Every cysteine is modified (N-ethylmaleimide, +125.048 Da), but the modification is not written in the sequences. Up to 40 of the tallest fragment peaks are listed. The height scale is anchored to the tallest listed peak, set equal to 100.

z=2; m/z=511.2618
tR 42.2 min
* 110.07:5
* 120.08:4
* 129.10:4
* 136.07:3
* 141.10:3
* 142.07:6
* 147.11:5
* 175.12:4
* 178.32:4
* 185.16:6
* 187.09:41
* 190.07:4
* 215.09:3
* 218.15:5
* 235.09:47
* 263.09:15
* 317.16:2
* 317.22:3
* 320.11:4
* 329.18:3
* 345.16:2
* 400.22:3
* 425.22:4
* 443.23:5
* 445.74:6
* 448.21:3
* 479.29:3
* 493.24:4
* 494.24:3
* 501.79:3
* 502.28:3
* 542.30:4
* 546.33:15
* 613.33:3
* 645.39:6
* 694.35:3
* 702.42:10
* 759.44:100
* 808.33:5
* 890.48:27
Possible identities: {"MMGGVSAAVAK": "almost certain"}
Modified residues: none; Monoisotopic mass: 1020.5096 Da; Precursor error: -0.6 ppm; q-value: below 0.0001; Cleavage: one end was not made by the enzyme; Order not fixed by the main ion series: S6-A8
Interpreted peaks:
y1-H2O: 129.10
y1: 147.11
y2: 218.15
a2: 235.09
b2: 263.09
y3: 317.22
b3: 320.11
internal VSAA: 329.18
internal MGGV: 345.16
y10++: 445.74
y6: 546.33
y7: 645.39
y8: 702.42
y9: 759.44
y10: 890.48

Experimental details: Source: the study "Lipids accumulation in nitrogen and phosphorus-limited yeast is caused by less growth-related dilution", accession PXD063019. The study covers Yarrowia lipolytica and Rhodotorula toruloides. Conditions of this sample: strain: IFO0880; material: cells; method: label-free data-dependent acquisition, Orbitrap Fusion Lumos. Digestion: trypsin. Spectra were acquired by HCD fragmentation.